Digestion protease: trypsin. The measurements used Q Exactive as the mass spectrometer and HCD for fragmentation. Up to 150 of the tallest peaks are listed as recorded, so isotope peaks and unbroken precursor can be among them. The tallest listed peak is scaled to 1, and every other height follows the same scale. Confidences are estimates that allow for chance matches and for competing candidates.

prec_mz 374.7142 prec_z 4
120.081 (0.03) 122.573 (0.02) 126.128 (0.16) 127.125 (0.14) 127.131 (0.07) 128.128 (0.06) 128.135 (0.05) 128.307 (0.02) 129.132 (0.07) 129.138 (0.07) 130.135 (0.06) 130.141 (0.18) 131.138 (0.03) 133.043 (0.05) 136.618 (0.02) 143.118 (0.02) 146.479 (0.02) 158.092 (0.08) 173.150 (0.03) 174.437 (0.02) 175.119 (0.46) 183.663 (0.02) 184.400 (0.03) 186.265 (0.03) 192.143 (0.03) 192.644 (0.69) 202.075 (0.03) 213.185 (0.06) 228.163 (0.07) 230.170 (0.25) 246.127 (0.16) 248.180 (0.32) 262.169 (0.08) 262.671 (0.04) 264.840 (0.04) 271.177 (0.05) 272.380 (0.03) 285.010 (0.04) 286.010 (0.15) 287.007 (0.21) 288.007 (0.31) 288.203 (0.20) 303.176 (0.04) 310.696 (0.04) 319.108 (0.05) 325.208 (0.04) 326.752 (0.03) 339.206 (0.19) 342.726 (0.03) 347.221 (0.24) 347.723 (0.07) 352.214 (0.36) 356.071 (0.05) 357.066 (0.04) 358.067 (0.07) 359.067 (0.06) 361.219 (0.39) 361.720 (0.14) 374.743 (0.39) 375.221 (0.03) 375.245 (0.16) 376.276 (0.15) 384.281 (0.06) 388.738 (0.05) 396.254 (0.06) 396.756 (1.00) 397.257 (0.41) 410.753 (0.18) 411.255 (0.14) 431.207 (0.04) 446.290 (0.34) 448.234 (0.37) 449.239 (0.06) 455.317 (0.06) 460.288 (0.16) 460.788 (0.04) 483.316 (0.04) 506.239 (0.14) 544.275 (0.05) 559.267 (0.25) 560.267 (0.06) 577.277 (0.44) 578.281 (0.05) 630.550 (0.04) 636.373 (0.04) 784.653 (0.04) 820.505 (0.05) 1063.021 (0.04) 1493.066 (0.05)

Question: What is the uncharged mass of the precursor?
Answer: 1494.828 Da, the result of (m/z minus 1.00728) times 4.

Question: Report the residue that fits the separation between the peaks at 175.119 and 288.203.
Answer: Gap of 113.084 observed, consistent with residue mass 113.084 for leucine or isoleucine (L/I).

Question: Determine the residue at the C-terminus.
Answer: R = arginine.

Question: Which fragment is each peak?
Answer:
* 175.119 = y1 +R
* 288.203 = y2 +L
* 448.234 = y3 +C(+57.02)
* 577.277 = y4 +E
* 262.169 = b2 2+ +(+229.16)-HR
* 310.696 = b3 2+ +P
* 361.219 = b4 2+ +T
* 820.505 = b5 +V
* 410.753 = b5 2+
* 460.288 = b6 2+ +V
* 158.092 = y1-NH3
* 271.177 = y2-NH3
* 431.207 = y3-NH3
* 559.267 = y4-H2O
* 352.214 = b4-H2O 2+
* 133.043 = immonium C(cam)
* 230.170 = tag ion
* 126.128 = tag reporter
* 127.125 = tag reporter
* 127.131 = tag reporter
* 128.128 = tag reporter
* 128.135 = tag reporter
* 129.132 = tag reporter
* 129.138 = tag reporter
* 130.135 = tag reporter
* 130.141 = tag reporter
* 131.138 = tag reporter
* 262.671 = b2 2+ isotope
* 361.720 = b4 2+ isotope
* 411.255 = b5 2+ isotope
* 449.239 = y3 isotope
* 460.788 = b6 2+ isotope
* 560.267 = y4-H2O isotope
* 578.281 = y4 isotope

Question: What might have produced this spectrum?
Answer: {"(+229.16)-HRPTVVEC(+57.02)LR": "very strong"}

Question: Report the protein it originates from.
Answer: AP-1 complex subunit gamma-like 2 (AP1G2, O75843), residues 347 to 356.

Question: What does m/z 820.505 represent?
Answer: At m/z 820.505 the ion is b5, which denotes the first 5 residues (HRPTV), charge 1+.